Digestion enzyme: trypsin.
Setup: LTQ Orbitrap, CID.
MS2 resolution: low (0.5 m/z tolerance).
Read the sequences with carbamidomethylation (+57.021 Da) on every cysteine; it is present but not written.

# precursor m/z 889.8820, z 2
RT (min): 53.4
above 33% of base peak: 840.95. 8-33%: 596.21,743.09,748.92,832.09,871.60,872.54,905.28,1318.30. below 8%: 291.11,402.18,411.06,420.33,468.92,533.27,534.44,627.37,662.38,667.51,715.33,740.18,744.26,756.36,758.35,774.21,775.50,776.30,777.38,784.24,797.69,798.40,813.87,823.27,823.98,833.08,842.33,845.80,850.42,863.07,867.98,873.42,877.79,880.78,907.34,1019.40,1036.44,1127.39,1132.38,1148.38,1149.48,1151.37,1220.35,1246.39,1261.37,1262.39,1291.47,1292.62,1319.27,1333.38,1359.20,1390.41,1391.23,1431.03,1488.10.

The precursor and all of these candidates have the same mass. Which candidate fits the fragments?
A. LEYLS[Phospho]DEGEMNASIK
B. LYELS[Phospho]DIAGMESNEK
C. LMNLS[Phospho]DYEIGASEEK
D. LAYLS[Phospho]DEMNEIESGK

D fits best.

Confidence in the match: almost certain
Fragment matches: y3 291.11, y4 420.33, y5 533.27, y6 662.38, y7 776.30, y8 907.34, y9 1036.44, y10 1151.37, y11 1318.30, b6 743.09, b10 1246.39, y4-H2O 402.18, y7-H2O 758.35, y11-H3PO4 1220.35, y12-H3PO4 1333.38, y13-H3PO4 2+ 748.92, y14-H3PO4 2+ 784.24, b7-H3PO4 774.21, b8-H3PO4 905.28, b9-H3PO4 1019.40, b10-H3PO4 1148.38, b11-H3PO4 1261.37, b12-H3PO4 1390.41, a6 715.33, p-H3PO4 2+ 840.95, p-H2O 2+ 880.78, y5 isotope 534.44, b6 isotope 744.26, y7 isotope 777.38, b10-H3PO4 isotope 1149.48, b11-H3PO4 isotope 1262.39, y11 isotope 1319.27, b12-H3PO4 isotope 1391.23